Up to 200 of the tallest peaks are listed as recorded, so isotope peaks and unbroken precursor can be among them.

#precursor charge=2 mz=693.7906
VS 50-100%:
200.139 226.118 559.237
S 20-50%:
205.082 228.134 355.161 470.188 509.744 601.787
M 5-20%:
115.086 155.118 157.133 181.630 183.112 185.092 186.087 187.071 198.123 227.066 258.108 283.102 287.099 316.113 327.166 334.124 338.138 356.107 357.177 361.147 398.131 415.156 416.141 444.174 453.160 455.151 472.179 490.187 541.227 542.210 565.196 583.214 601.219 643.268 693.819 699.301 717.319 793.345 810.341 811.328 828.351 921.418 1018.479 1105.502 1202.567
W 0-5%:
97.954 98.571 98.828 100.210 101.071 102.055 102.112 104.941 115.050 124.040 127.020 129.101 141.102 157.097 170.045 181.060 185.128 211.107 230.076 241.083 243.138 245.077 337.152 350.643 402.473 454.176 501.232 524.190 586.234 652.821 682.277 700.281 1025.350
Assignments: 205.082 y2 +DA | 334.124 y3 +E | 559.237 y5 +PQ | 228.134 b2 +NI | 357.177 b3 +E | 643.268 b7 | 828.351 b9 +GQ | 187.071 y2-H2O | 316.113 y3-H2O | 444.174 y4-H2O | 541.227 y5-H2O | 542.210 y5-NH3 | 211.107 b2-NH3 | 682.277 b8-H2O | 810.341 b9-H2O | 811.328 b9-NH3 | 200.139 a2 | 230.076 internal-GGD | 287.099 internal-GGGD | 337.152 internal-PQE-H2O | 355.161 internal-PQE | 470.188 internal-PQED | 101.071 imm Q | 102.055 imm E
Assignment: NIEGGGDGQPQEDA
Chance of being right: 99%
PTMs: none; Chemical formula: C54H83N17O26; Mass error: -2.1 ppm; Intensity explained: 47%; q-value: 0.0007; Species: Arabidopsis thaliana; Observed mass: 1385.567 Da; Stretches of unproven order: N1-I2, G4-D7, G8-Q9, P10-Q11, D13-A14

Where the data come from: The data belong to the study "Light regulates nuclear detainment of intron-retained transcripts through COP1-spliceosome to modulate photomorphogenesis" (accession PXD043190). The sample derives from Arabidopsis thaliana. Sample conditions: genotype: DCS2 overexpression (YFP tag); treatment: immunoprecipitation bait DCS2 (YFP tag). The protein sample was treated with trypsin for digestion. MS/MS on Orbitrap Fusion, fragmentation by HCD.